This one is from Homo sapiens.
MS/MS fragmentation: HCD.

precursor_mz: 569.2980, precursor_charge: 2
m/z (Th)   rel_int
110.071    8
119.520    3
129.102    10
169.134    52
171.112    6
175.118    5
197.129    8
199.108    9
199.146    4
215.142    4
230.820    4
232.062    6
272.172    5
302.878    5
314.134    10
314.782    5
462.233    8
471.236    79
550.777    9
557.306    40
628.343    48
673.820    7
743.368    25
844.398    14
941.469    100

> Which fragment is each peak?
169.13 a2, 171.11 internal-PT-CO, 175.12 y1, 197.13 b2, 199.11 internal-PT, 272.17 y2, 314.13 internal-PTD, 462.23 y9-H2O(2+), 471.24 y9(2+), 557.31 y5, 628.34 y6, 743.37 y7, 941.47 y9

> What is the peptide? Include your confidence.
{"PVPTDAPTSPR": 0.99}

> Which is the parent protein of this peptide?
Serine/threonine-protein phosphatase 6 regulatory subunit 1 (PPP6R1, Q9UPN7), residues 718 to 728.

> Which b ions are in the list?
b2.

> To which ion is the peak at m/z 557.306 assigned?
m/z 557.306, ion y5, the last 5 residues (PTSPR), charge 1+.

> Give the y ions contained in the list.
y1, y2, y5, y6, y7 and y9.